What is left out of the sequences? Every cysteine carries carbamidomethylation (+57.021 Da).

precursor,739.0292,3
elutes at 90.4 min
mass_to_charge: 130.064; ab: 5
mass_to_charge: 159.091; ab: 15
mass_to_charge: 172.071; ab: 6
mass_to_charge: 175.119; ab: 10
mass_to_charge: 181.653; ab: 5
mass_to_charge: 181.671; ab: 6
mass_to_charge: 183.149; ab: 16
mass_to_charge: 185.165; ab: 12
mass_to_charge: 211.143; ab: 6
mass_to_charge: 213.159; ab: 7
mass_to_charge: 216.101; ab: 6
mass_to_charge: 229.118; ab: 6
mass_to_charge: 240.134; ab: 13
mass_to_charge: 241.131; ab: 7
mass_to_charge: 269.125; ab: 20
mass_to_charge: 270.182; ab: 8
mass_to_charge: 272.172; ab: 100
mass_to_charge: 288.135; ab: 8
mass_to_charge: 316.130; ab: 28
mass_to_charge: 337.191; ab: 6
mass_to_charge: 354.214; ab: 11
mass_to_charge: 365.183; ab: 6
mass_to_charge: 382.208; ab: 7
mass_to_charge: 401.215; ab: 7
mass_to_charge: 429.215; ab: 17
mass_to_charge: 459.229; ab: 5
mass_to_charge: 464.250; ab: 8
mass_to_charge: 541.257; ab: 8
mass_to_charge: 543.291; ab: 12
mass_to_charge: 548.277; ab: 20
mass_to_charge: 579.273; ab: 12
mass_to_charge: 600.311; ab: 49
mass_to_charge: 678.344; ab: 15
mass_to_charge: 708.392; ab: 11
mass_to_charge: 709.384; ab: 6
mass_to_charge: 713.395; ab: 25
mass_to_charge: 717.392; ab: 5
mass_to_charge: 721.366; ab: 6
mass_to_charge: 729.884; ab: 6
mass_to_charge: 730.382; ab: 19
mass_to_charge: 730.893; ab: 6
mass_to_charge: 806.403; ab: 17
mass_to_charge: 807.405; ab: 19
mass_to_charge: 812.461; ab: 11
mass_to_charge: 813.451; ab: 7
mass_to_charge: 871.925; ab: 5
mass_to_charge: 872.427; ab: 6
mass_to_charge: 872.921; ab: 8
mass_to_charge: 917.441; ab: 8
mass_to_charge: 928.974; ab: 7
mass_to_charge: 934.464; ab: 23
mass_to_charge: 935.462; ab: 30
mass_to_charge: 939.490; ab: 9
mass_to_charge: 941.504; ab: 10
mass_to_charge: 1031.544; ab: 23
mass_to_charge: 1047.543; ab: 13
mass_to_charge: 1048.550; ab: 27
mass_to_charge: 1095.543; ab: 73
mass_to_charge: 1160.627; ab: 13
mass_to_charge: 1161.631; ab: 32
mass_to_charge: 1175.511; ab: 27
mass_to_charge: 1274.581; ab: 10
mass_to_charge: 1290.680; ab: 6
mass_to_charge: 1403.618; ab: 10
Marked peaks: 175.119: y1+ +R | 272.172: y2+ +P | 543.291: y5+ +GVD | 600.311: y6+ +G | 713.395: y7+ +I | 812.461: y8+ +V | 941.504: y9+ +E | 213.159: b2+ +VI | 270.182: b3+ +G | 1175.511: b12+ | 1274.581: b13+ +V | 1403.618: b14+ +E | 185.165: a2+
Likeliest peptide: VIGLSTGSDDDDVEVIGGVDPR
Match confidence: high
Precursor mass error: +0.3 ppm
Explained intensity: 31%
Organism: Mycobacterium tuberculosis
Order taken from the database: V1-I2, L4-D12, G18-D20
Likely co-fragmented peptide: WELLQQVDTSTR [z=2] - 316.130: b2+ | 429.215: b3+ | 464.250: y4+ | 579.273: y5+ | 678.344: y6+ | 806.403: y7+ | 934.464: y8+ | 1047.543: y9+ | 1160.627: y10+

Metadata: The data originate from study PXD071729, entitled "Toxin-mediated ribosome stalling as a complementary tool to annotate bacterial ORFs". The sample was prepared from Mycobacterium tuberculosis H37Rv. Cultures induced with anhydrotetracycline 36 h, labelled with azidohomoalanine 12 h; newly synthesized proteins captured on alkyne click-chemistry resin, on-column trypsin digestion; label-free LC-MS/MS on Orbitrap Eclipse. Enzyme used for proteolysis: trypsin. Run on Orbitrap Eclipse.